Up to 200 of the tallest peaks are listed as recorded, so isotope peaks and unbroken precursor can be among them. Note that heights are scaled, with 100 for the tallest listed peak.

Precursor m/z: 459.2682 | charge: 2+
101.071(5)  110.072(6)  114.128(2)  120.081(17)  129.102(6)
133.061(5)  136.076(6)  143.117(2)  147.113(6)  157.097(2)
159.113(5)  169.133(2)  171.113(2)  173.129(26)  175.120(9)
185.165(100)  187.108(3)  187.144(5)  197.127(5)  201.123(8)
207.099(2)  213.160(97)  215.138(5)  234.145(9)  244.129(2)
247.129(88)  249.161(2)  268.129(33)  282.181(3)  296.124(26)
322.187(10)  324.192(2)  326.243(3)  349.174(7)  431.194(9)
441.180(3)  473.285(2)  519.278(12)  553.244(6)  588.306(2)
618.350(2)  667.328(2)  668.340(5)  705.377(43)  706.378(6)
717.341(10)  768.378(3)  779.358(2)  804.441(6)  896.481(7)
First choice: LVSVGLDSK
Probability correct: 0.99
Elemental formula: C40H72N10O14
Precursor mass error: -1.2 ppm
Explained intensity: 50%
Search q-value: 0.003
From protein: Echinoderm microtubule-associated protein-like 5 (Eml5, Q8BQM8)
Position in protein: 121-129
Taxon: Mus musculus
Order not fixed by the main ion series: G5-L6
Peak assignments: y1 at 147.113; y2 at 234.145; y3 at 349.174; y5 at 519.278; y6 at 618.350; y7 at 705.377; y8 at 804.441; b2 at 213.160; y1-H2O at 129.102; b3-H2O at 282.181; a2 at 185.165; int GL-CO at 143.117; int VG at 157.097; int VS-CO at 159.113; int GL at 171.113; int VS at 187.108; int SVG at 244.129; y7 isotope at 706.378

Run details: The sample comes from Mus musculus. Recorded for this sample: material: brain. Protease: trypsin. These spectra were measured on Q Exactive.